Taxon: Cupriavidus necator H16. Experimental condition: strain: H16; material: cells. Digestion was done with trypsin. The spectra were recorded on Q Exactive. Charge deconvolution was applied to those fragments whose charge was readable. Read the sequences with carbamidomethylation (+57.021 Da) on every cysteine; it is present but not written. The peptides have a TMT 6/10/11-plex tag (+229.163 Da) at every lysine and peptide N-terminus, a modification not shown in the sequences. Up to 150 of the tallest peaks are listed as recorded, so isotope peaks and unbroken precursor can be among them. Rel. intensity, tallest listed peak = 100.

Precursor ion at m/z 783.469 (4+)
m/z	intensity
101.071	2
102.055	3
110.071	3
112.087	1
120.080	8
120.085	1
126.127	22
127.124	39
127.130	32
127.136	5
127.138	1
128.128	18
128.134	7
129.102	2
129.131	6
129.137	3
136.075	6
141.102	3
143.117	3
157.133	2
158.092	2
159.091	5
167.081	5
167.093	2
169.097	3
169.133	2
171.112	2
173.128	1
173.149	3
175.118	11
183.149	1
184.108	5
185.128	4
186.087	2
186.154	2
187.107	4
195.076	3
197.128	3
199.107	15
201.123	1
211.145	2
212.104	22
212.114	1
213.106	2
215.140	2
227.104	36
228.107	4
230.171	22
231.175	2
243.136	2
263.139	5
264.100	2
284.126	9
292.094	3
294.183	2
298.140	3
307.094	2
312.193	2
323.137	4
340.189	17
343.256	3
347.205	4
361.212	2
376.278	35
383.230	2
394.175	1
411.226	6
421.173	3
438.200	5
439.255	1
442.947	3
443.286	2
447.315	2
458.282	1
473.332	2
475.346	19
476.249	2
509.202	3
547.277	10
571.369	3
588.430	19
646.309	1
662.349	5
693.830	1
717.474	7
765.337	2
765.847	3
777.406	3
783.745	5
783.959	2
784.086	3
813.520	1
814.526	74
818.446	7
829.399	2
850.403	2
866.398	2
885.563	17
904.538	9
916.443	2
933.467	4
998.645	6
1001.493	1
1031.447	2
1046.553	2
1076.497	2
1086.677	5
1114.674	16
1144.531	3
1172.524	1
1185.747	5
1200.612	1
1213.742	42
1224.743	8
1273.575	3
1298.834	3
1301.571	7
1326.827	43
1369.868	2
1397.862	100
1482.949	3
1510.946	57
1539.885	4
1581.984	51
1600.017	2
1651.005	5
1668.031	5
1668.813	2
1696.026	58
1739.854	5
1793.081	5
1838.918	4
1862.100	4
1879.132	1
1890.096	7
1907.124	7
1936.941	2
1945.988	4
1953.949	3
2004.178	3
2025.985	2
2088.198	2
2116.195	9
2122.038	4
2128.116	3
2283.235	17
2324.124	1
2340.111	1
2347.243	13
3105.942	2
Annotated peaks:
376.278: y1 +K
475.346: y2 +V
588.430: y3 +L
717.474: y4 +E
814.526: y5 +P
885.563: y6 +A
998.645: y7 +I
1224.743: y9 +PE
361.212: b1 +M
547.277: b3 +AD
904.538: b4 +K
1114.674: b6 +PL
1213.742: b7 +V
1326.827: b8 +L
1397.862: b9 +A
1510.946: b10 +L
1581.984: b11 +A
1696.026: b12 +N
1793.081: b13 +P
1907.124: b14 +N
2004.178: b15 +P
1890.096: b14-NH3
2116.195: b16-NH3
1086.677: a6
1185.747: a7
1298.834: a8
1369.868: a9
1482.949: a10
1668.031: a12
1879.132: a14
141.102: AP-CO internal
157.133: LA-CO internal
158.092: AN-CO internal
169.097: AP internal
183.149: PL-CO internal
184.108: NP-CO internal
185.128: LA internal
186.087: AN internal
199.107: PE-CO internal
211.145: PL internal
212.104: NP internal
215.140: EI-CO internal
227.104: PE internal
243.136: EI internal
298.140: APE internal
340.189: PEI internal
411.226: PEIA internal
438.200: PNPE internal
439.255: PELV internal
102.055: immonium E
230.171: tag ion
126.127: reporter
127.124: reporter
127.130: reporter
127.136: reporter
127.138: reporter
128.128: reporter
128.134: reporter
129.131: reporter
129.137: reporter
213.106: NP internal 13C
228.107: PE internal 13C
231.175: tag ion 13C
Likeliest peptide: MADKPLVLALANPNPEIAPELVK
How sure: high, 99%
Not ruled out: -
Formula: C135[13C]12H247N30[15N]3O38S; Calculated mass: 3129.8444 Da; Cleavages seen: 20 of 22; Protein's organism: Cupriavidus necator